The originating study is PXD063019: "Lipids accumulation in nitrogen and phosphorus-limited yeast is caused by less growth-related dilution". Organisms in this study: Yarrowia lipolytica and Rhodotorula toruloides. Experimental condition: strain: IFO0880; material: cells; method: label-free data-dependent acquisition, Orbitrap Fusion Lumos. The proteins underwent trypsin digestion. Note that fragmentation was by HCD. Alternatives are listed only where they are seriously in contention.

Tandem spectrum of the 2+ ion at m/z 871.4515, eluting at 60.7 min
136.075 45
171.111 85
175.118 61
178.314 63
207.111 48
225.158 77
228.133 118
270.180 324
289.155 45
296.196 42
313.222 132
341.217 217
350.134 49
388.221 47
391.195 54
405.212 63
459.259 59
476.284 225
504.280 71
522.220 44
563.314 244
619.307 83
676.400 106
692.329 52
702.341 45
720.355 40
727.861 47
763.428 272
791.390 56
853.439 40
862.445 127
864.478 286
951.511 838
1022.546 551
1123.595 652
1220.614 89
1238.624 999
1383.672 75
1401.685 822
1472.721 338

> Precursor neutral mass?
It comes to 1740.888 Da, via (m/z − 1.00728) × 2.

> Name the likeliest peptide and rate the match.
1) LGVAYDTASTSISSTLR | 0.99

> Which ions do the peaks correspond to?
136.08  Imm-Y
171.11  b2
175.12  y1
228.13  GVA internal
270.18  b3
313.22  a4
341.22  b4
350.13  AYD internal
391.20  GVAY internal
459.26  y4-17
476.28  y4
504.28  b5
563.31  y5
619.31  b6
676.40  y6
702.34  b7-18
720.36  b7
727.86  y14-18(2+)
763.43  y7
791.39  b8
862.45  precursor-18(2+)
864.48  y8
951.51  y9
1022.55  y10
1123.60  y11
1220.61  y12-18
1238.62  y12
1383.67  y13-18
1401.69  y13
1472.72  y14

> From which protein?
dynamin GTPase (Rt10032_c21g6494, A0A511KQ26, Rhodotorula toruloides), residues 100 to 116 (not unique: other genes encoding it, 2).